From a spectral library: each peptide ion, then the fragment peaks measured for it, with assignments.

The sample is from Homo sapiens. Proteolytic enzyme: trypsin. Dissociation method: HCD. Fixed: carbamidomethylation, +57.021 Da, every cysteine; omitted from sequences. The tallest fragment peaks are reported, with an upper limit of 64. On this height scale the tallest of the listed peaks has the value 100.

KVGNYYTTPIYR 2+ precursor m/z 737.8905
(129.066,2)
(129.103,85)
(136.076,6) [immonium Y]
(147.114,2)
(158.093,2) [y1-NH3]
(175.120,18) [y1]
(183.150,17)
(199.108,4) [internal-TP]
(200.177,3) [a2]
(210.162,9) [b2-H2O]
(211.145,4) [b2-NH3]
(211.943,2)
(228.171,12) [b2]
(238.118,2)
(240.100,4)
(244.166,7)
(255.145,4)
(257.125,3)
(258.109,4)
(271.142,3) [internal-VGN]
(278.150,4)
(285.192,4) [b3]
(314.096,3)
(321.156,4) [y2-NH3]
(345.508,3)
(354.214,17)
(368.158,21)
(382.211,19) [b4-NH3]
(386.167,3)
(418.220,3)
(440.570,3)
(455.723,4) [b8-NH3²⁺]
(465.916,3)
(481.243,5)
(517.283,6)
(531.294,12) [y4-NH3]
(545.274,6) [b5-NH3]
(548.319,27) [y4]
(562.300,6) [b5]
(635.337,5)
(649.376,20) [y5]
(650.371,4)
(698.838,3)
(715.869,4)
(716.387,4)
(720.879,6)
(728.153,4)
(729.379,29) [p-NH3²⁺]
(750.416,50) [y6]
(763.398,4)
(876.483,12)
(913.478,71) [y7]
(925.690,4)
(944.432,3)
(975.548,6)
(977.564,4)
(1076.543,41) [y8]
(1190.577,15) [y9]
(1247.607,100) [y10]
(1249.634,9)
(1346.668,26) [y11]
(1347.688,32)
(1348.674,4)
(1356.689,4)
How sure: firm

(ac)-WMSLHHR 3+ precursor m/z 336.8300
(110.072,100) [immonium H]
(112.087,3) [immonium R-NH3]
(118.065,3)
(130.065,11)
(132.081,11)
(144.081,5)
(146.060,38)
(149.023,5)
(156.077,43)
(156.592,19) [y2²⁺]
(157.108,3) [y1-H2O]
(158.093,4) [y1-NH3]
(159.091,35) [immonium W]
(170.060,44)
(173.074,24)
(173.129,5)
(175.119,65) [y1]
(175.133,4)
(188.071,91)
(191.086,4) [internal-MS-CO]
(201.102,14) [a1]
(205.098,4)
(219.080,3) [internal-MS]
(225.122,23) [y3²⁺]
(227.081,4)
(229.097,6) [b1]
(239.125,3)
(243.079,3)
(251.152,3) [internal-LH]
(255.127,15)
(269.161,3)
(277.141,4)
(281.662,10) [y4²⁺]
(294.167,9) [y2-H2O]
(295.151,5) [y2-NH3]
(305.990,3)
(312.144,3)
(312.178,67) [y2]
(314.152,3)
(314.490,4)
(316.178,3) [y5-H2O²⁺]
(325.179,12) [y5²⁺]
(328.169,11)
(328.645,17)
(330.171,4)
(335.162,12)
(352.186,11)
(360.137,14) [b2]
(381.694,5) [y6-H2O²⁺]
(382.188,4) [y6-NH3²⁺]
(390.699,18) [y6²⁺]
(402.701,5)
(403.198,3)
(447.169,4) [b3]
(449.235,32) [y3]
(465.228,4)
(487.234,15)
(532.262,3) [a4]
(560.254,12) [b4]
(562.320,11) [y4]
(572.307,3)
(649.353,30) [y5]
(659.339,11)
(707.488,5)
How sure: good

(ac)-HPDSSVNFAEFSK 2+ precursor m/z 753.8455
(110.071,8) [immonium H]
(120.081,40) [immonium F]
(124.087,8)
(129.102,32) [y1-H2O]
(130.086,12) [y1-NH3]
(136.076,11)
(147.113,31) [y1]
(152.082,100) [a1]
(172.054,16)
(175.119,19)
(180.077,5) [b1]
(185.092,7) [internal-PD-CO]
(200.049,19)
(204.134,11)
(211.145,6)
(213.087,15) [internal-PD]
(216.134,10) [y2-H2O]
(234.145,32) [y2]
(255.146,6)
(258.145,5)
(259.120,7) [b2-H2O]
(272.172,5)
(277.130,19) [b2]
(300.120,6) [internal-PDS]
(301.187,42)
(315.076,62)
(351.167,6)
(369.142,5)
(381.213,21) [y3]
(386.149,11)
(392.158,6) [b3]
(414.144,11)
(463.706,6) [b8²⁺]
(464.250,13)
(497.180,15)
(510.255,7) [y4]
(515.194,7)
(566.222,5) [b5]
(581.295,6) [y5]
(583.237,5)
(600.265,6) [internal-PDSSVN]
(610.268,7)
(628.277,5) [b11-H2O²⁺]
(665.289,6) [b6]
(728.361,9) [y6]
(735.419,8)
(744.834,9) [p-H2O²⁺]
(758.319,5)
(763.336,6)
(779.331,25) [b7]
(842.407,12) [y7]
(878.446,5)
(898.406,6) [a8]
(926.401,12) [b8]
(941.477,5) [y8]
(947.415,6)
(997.445,9) [b9]
(1092.575,6)
(1108.479,5) [b10-H2O]
(1115.532,12) [y10]
(1126.479,18) [b10]
(1230.565,18) [y11]
(1309.610,6) [y12-H2O]
(1327.616,35) [y12]
How sure: firm